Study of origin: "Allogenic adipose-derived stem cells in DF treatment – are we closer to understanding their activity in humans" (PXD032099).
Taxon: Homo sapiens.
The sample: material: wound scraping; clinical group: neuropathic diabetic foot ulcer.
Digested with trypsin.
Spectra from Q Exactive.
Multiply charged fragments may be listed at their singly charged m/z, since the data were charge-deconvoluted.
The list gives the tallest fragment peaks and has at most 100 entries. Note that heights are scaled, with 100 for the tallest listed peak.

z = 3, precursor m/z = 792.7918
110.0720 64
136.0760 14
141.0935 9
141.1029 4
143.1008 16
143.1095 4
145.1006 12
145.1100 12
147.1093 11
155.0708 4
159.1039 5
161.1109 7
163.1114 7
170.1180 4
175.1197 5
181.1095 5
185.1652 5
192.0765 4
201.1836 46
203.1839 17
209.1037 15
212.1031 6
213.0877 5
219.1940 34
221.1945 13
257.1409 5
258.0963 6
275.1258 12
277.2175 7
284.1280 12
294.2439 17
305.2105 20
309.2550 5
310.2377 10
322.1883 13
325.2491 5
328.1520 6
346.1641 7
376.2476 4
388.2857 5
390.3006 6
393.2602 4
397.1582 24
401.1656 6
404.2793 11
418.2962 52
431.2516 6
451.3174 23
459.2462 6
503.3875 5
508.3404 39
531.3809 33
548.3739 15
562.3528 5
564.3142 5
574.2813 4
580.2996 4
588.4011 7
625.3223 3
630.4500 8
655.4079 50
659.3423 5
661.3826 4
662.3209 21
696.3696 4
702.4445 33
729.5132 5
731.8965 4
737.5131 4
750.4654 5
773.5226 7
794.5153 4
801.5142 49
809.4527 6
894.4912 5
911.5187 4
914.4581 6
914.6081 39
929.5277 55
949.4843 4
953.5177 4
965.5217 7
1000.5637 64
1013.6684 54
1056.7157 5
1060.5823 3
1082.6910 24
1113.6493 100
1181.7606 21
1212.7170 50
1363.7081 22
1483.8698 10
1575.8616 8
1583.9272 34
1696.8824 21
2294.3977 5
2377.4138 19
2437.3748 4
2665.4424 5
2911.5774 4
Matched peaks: y1 451.3174, y2 508.3404, y3 655.4079, y5 929.5277, y6 1000.5637, y7 1113.6493, y8 1212.7170, y9 1363.7081, y10++ 731.8965, y11 1575.8616, b1 418.2962, b2 531.3809, b3 588.4011, b4 702.4445, b5 801.5142, b7 1013.6684, a1 390.3006, a2 503.3875, a5 773.5226, int AH-CO 181.1095, int AH 209.1037, int HH 275.1258, int LAH 322.1883, int AHH 346.1641, int LAHH 459.2462, immonium H 110.0720, cleaved tag 305.2105
Best hit: (+304.21)-LLGNVLVC(+47.98)VLAHHFGK(+304.21)
Confidence: 90%
Calculated mass: 2375.3609 Da; Mass error: -3.1 ppm; Share of listed intensity explained: 53%; From protein: Hemoglobin subunit beta (HBB, P68871); Taxon: Homo sapiens; Measured neutral mass: 2375.354 Da